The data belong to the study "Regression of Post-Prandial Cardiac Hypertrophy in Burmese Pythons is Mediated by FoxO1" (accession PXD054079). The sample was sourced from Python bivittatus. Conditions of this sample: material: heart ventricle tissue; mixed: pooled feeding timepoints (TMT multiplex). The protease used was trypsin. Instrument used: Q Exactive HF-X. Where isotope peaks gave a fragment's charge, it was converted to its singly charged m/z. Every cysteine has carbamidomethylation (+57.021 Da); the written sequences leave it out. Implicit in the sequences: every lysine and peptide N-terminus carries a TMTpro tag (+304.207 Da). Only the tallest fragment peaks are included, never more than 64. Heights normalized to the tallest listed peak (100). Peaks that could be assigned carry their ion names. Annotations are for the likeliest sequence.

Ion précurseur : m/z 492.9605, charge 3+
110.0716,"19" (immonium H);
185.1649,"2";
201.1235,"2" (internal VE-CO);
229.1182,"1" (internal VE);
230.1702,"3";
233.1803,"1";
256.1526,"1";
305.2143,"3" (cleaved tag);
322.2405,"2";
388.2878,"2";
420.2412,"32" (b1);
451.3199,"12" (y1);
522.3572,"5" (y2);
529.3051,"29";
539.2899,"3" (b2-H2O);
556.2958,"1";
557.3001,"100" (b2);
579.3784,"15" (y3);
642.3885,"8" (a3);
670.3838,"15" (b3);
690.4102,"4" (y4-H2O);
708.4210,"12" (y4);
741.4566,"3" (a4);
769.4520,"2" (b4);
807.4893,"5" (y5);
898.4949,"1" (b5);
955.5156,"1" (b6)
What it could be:
- DHLVEGAK: 99%
PTMs: only the fixed ones
Elemental formula: C53[13C]14H111N13[15N]4O19
Error: +0.2 ppm
Matched intensity: 85%
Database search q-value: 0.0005
From protein: Protein-L-isoaspartate O-methyltransferase (LOC103051268, A0A9F2QXS0)
Residues: 93-100
Species: Python bivittatus
Order taken from the database: none